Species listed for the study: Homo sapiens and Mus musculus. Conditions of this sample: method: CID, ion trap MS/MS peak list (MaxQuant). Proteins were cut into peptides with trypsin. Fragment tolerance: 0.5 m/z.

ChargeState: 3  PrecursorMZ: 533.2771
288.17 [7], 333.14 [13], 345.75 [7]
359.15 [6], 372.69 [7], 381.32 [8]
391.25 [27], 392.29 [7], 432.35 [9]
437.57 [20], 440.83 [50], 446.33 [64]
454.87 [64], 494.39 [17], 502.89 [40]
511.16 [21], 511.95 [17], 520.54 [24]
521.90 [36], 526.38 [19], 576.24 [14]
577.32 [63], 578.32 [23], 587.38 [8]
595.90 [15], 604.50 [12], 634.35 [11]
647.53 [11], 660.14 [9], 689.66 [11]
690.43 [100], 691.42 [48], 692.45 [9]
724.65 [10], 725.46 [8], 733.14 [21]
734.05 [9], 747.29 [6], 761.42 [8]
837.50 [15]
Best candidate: (cam)-FKEANNFLWPFK (45%); else FK(cam)EANNFLWPFK (25%)
Precursor neutral mass: 1596.809 Da
Annotated peaks (top candidate): b2 = 333.14 | y5++ = 345.75 | b6++ = 381.32 | y3 = 391.25 | y3 13C = 392.29 | b7++ = 454.87 | b8++ = 511.16 | y4 = 577.32 | y4 13C = 578.32 | b9++ = 604.50 | y5 = 690.43 | y5 13C = 691.42 | b6 = 761.42 | y6 = 837.50